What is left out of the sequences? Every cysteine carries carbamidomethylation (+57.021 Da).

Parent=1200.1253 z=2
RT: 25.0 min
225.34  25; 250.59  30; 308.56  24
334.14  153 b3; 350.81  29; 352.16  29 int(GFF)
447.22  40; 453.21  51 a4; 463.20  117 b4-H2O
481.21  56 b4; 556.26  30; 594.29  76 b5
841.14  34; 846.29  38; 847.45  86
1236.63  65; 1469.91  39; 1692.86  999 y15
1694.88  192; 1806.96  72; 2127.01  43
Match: EGFFILPANAFALAHTIEYFK
Estimated confidence: 60%
Neutral mass: 2398.236 Da

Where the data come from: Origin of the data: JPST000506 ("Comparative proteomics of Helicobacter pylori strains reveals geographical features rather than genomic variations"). The protein sample was treated with trypsin for digestion.